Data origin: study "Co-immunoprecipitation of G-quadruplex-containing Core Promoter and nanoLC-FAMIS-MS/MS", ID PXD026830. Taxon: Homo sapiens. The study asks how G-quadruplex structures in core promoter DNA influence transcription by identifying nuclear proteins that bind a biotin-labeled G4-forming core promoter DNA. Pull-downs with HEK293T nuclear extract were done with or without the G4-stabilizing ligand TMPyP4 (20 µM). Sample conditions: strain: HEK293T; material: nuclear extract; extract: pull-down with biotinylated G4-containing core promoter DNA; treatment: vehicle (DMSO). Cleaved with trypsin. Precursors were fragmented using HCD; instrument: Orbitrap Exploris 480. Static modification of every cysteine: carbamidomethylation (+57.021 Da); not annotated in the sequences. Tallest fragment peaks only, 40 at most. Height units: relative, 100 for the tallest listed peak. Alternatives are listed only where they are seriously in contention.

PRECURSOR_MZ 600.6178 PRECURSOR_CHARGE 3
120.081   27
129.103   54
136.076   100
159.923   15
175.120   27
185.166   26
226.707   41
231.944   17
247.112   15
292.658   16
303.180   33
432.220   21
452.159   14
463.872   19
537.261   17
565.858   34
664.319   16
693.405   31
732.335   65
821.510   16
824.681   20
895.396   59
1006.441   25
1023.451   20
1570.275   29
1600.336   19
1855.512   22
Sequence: VIQCYIQYGNEEQR
Confidence in the match: firm
Runners-up: none close
Mods: only the fixed ones | Molecular formula: C77H118N22O26S | Theoretical neutral mass: 1798.8308 Da | Error: +0.4 ppm | Share of listed intensity explained: 49% | Backbone bonds with an ion: 7 of 13 | From protein: Pumilio homolog 3 (PUM3, Q15397) | Residues: 182-195 | Protein's organism: Homo sapiens | Order taken from the database: V1-Y5, G9-E11
Peak annotations:
136.076	Imm-Y
732.335	y6
895.396	y7
303.180	y2
175.120	y1
185.166	a2
1006.441	y8-NH3
432.220	y3
1023.451	y8
664.319	b5